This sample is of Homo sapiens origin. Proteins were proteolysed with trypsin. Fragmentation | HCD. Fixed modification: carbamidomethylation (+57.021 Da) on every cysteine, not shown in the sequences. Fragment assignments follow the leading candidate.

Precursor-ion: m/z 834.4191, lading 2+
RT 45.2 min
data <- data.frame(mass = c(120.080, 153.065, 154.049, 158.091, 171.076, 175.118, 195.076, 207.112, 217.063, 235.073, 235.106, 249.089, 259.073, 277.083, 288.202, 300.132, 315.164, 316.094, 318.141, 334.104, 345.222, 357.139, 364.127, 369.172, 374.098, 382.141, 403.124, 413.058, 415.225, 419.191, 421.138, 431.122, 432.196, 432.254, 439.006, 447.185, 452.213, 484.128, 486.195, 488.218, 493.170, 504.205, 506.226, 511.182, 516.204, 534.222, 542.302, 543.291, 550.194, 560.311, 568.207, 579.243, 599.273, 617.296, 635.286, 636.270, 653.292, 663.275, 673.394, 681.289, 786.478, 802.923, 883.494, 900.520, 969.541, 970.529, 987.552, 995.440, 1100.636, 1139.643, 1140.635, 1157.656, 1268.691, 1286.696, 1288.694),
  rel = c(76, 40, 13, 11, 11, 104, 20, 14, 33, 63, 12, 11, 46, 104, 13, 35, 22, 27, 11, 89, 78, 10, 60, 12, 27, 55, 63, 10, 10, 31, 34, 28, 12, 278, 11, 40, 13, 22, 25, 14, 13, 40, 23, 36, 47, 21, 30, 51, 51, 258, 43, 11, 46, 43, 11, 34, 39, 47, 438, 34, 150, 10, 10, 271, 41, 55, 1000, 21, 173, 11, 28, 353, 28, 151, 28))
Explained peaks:
mz,ion
175.118,y1 +R
288.202,y2 +I
345.222,y3 +G
432.254,y4 +S
560.311,y5 +Q
673.394,y6 +L
786.478,y7 +I
900.520,y8 +N
987.552,y9 +S
1100.636,y10 +I
1157.656,y11 +G
1286.696,y12 +E
235.106,b2 +FS
382.141,b3 +M[+15.9949]
511.182,b4 +E
568.207,b5 +G
681.289,b6 +I
995.440,b9 +SNI
158.091,y1-NH3
415.225,y4-NH3
542.302,y5-H2O
883.494,y8-NH3
969.541,y9-H2O
970.529,y9-NH3
1139.643,y11-H2O
1140.635,y11-NH3
1268.691,y12-H2O
318.141,b3-CH4SO
364.127,b3-H2O
447.185,b4-CH4SO
493.170,b4-H2O
504.205,b5-CH4SO
550.194,b5-H2O
663.275,b6-H2O
207.112,a2
653.292,a6
217.063,internal SM[+15.9949]-H2O
235.073,internal SM[+15.9949]
249.089,internal M[+15.9949]E-CO
259.073,internal M[+15.9949]E-H2O
277.083,internal M[+15.9949]E
315.164,internal ISN
316.094,internal M[+15.9949]EG-H2O
334.104,internal M[+15.9949]EG
421.138,internal SM[+15.9949]EG
120.080,immonium F
Match: FSM[+15.9949]EGISNILQSGIR
Reliability: confident
Modifications: oxidation on M3
Calculated mass: 1666.8349 Da
Precursor error: -6.7 ppm
Backbone bonds with an ion: 13 of 14
Protein: Fasciculation and elongation protein zeta-1 (FEZ1, Q99689)
Taxon: Homo sapiens
Neutral mass: 1666.824 Da